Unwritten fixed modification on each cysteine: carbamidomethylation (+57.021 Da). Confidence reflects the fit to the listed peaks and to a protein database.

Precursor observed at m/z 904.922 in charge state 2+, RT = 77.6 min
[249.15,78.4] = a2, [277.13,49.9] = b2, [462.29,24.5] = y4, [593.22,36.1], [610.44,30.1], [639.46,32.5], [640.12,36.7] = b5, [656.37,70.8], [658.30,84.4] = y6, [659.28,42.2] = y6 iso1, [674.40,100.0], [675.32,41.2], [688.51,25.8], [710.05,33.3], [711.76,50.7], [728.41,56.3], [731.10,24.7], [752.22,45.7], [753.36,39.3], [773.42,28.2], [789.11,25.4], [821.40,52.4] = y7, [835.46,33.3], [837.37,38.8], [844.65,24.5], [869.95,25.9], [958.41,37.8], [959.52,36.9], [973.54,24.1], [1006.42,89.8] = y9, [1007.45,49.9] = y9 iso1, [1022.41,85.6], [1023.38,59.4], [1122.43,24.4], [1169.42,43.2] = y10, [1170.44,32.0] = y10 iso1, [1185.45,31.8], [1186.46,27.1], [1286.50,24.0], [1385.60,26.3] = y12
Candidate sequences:
* YLM(ox)DTYGQYPVGMVR (75%)
* YLMDTYGQYPVGM(ox)VR (20%)
Protein's organism: Filifactor alocis; Measured neutral mass: 1807.829 Da

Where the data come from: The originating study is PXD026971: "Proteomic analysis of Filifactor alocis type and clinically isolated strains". The specimen is from Filifactor alocis. Conditions of this sample: material: cells; medium: fastidious anaerobe agar; time: 3 days; extract: tryptic digest (PreOmics iST). Digestion enzyme: trypsin. Fragmentation by HCD; spectra measured on Orbitrap Fusion. Expect fragment mass errors of up to 0.5 m/z.